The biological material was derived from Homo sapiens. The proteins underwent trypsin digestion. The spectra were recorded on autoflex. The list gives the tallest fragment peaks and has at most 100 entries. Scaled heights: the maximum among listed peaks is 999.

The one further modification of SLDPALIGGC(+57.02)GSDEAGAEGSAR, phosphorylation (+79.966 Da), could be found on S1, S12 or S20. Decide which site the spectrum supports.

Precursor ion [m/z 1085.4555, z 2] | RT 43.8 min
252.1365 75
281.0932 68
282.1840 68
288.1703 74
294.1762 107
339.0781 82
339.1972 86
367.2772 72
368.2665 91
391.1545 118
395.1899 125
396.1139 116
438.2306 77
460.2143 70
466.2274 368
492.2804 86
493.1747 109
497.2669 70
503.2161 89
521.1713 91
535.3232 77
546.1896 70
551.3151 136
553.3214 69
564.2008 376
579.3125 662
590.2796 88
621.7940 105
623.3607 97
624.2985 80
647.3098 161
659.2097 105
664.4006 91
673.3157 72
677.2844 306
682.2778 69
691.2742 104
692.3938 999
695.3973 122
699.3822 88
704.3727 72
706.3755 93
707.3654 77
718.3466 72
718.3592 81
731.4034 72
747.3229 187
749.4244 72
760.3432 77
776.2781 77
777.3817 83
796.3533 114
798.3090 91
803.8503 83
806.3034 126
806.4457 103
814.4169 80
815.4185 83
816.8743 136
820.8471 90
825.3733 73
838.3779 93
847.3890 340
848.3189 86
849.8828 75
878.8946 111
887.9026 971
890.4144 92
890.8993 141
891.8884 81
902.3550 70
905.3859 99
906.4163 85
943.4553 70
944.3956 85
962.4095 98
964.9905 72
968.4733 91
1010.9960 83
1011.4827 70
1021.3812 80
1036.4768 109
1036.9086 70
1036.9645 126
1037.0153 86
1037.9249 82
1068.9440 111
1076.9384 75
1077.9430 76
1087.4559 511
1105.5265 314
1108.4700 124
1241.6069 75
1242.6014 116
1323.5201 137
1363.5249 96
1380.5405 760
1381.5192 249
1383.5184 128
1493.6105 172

The modification is placed on S1, which gives S(+79.97)LDPALIGGC(+57.02)GSDEAGAEGSAR. The assignment to S1 agrees with b5 at 564.2008, y19 2+ at 887.9026 and y15 at 1380.5405, while the assignment to S12 does not. b5 at 564.2008, y19 2+ at 887.9026 and y15 at 1380.5405: consistent with S1, not with S20.

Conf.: secure, 99%
Assignments: 281.0932 = b2, 395.1899 = b4-H3PO4, 396.1139 = b3, 466.2274 = b5-H3PO4, 493.1747 = b4, 546.1896 = b5-H2O, 564.2008 = b5, 579.3125 = b6-H3PO4, 590.2796 = y6, 647.3098 = y7, 677.2844 = b6, 692.3938 = b7-H3PO4, 718.3466 = y8, 747.3229 = y16 2+, 749.4244 = b8-H3PO4, 803.8503 = y17 2+, 806.4457 = b9-H3PO4, 847.3890 = b8, 878.8946 = y19-H2O 2+, 887.9026 = y19 2+, 944.3956 = y10-H2O, 962.4095 = y10, 1036.4768 = precursor-H3PO4 2+, 1076.9384 = precursor-NH3 2+, 1323.5201 = b13, 1363.5249 = y15-NH3, 1380.5405 = y15, 1493.6105 = y16